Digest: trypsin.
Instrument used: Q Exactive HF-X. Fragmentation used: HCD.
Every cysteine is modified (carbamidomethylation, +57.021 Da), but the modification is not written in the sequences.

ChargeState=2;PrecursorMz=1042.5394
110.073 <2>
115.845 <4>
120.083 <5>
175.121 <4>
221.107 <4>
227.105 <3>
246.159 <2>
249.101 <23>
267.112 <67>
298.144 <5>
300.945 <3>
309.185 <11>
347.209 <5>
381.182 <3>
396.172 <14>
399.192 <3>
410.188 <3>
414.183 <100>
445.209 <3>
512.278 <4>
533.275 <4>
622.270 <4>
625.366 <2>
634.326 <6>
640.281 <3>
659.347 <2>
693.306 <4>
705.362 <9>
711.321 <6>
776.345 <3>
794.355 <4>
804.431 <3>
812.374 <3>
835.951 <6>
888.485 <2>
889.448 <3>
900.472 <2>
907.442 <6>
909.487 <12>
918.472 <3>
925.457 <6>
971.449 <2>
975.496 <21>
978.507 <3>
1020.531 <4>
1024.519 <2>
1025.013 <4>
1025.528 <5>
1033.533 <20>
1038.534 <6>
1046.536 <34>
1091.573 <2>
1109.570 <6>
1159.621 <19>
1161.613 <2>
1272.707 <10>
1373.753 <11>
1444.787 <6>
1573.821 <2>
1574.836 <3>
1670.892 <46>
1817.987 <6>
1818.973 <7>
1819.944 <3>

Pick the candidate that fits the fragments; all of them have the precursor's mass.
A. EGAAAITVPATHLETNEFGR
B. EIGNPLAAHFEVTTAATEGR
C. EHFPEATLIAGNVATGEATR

Option C: EHFPEATLIAGNVATGEATR.

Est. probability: 0.99
Peak annotations:
mz,ion
110.07,imm(H)
120.08,imm(F)
175.12,y1
227.11,PE internal
249.10,b2-H2O
267.11,b2
298.14,PEA internal
347.21,y3
396.17,b3-H2O
399.19,PEAT internal
414.18,b3
512.28,PEATL internal
533.28,y5
622.27,b5-H2O
625.37,PEATLI internal
634.33,y6
640.28,b5
693.31,b6-H2O
705.36,y7
711.32,b6
794.36,b7-H2O
804.43,y8
812.37,b7
835.95,y17 2+
900.47,y18-H2O 2+
907.44,b8-H2O
909.49,y18 2+
918.47,y9
925.46,b8
975.50,y10
1020.53,b9-H2O
1033.53,parent-H2O 2+
1038.53,b9
1046.54,y11
1091.57,b10-H2O
1109.57,b10
1159.62,y12
1272.71,y13
1373.75,y14
1444.79,y15
1573.82,y16
1574.84,y16 M+1
1670.89,y17